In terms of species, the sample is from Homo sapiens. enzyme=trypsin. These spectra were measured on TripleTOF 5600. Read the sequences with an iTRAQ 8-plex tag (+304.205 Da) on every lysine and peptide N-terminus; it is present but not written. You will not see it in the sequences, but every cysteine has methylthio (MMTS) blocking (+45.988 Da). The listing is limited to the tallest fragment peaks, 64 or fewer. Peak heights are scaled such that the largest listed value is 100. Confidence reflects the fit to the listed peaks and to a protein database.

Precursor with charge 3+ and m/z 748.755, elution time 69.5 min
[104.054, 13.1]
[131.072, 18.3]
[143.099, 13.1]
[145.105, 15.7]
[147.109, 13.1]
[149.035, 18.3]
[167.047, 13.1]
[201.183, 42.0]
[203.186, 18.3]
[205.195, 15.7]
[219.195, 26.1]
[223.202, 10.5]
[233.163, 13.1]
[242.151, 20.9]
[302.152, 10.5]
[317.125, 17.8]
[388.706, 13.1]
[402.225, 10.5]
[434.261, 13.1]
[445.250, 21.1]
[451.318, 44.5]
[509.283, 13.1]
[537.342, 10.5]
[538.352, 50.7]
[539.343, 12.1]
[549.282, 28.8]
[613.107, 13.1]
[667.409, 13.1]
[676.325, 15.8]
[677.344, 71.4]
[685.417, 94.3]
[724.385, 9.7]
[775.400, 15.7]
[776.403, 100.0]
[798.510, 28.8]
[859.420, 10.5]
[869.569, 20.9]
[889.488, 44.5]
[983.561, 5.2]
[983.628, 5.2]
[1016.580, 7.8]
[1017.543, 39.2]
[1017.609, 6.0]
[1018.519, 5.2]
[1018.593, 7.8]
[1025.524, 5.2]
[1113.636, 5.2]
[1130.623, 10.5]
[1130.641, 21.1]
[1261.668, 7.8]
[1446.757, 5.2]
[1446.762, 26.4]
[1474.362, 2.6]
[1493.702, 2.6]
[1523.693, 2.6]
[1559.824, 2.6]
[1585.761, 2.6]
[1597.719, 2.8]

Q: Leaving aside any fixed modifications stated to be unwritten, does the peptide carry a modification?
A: None to report.

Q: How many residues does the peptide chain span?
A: 14 residues in total.

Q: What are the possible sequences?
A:
  EDQVIQLMNAIFSK	near certain, 99%

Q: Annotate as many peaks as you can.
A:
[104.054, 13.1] imm(M)
[131.072, 18.3] unknown
[143.099, 13.1] unknown
[145.105, 15.7] unknown
[147.109, 13.1] unknown
[149.035, 18.3] unknown
[167.047, 13.1] unknown
[201.183, 42.0] unknown
[203.186, 18.3] unknown
[205.195, 15.7] unknown
[219.195, 26.1] unknown
[223.202, 10.5] unknown
[233.163, 13.1] unknown
[242.151, 20.9] internal-IQ
[302.152, 10.5] unknown
[317.125, 17.8] internal-MNA
[388.706, 13.1] unknown
[402.225, 10.5] unknown
[434.261, 13.1] b1
[445.250, 21.1] unknown
[451.318, 44.5] y1
[509.283, 13.1] unknown
[537.342, 10.5] unknown
[538.352, 50.7] y2
[539.343, 12.1] unknown
[549.282, 28.8] b2
[613.107, 13.1] unknown
[667.409, 13.1] y3-H2O
[676.325, 15.8] unknown
[677.344, 71.4] b3
[685.417, 94.3] y3
[724.385, 9.7] unknown
[775.400, 15.7] unknown
[776.403, 100.0] b4
[798.510, 28.8] y4
[859.420, 10.5] unknown
[869.569, 20.9] unknown
[889.488, 44.5] b5
[983.561, 5.2] unknown
[983.628, 5.2] unknown
[1016.580, 7.8] unknown
[1017.543, 39.2] b6
[1017.609, 6.0] unknown
[1018.519, 5.2] unknown
[1018.593, 7.8] unknown
[1025.524, 5.2] unknown
[1113.636, 5.2] unknown
[1130.623, 10.5] unknown
[1130.641, 21.1] b7
[1261.668, 7.8] b8
[1446.757, 5.2] b10
[1446.762, 26.4] unknown
[1474.362, 2.6] unknown
[1493.702, 2.6] unknown
[1523.693, 2.6] unknown
[1559.824, 2.6] b11
[1585.761, 2.6] unknown
[1597.719, 2.8] unknown

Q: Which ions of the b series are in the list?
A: b1, b2, b3, b4, b5, b6, b7, b8, b10 and b11.

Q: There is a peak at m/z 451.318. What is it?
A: The peak at m/z 451.318 is the ion y1, which here means the last residue (K), charge 1+.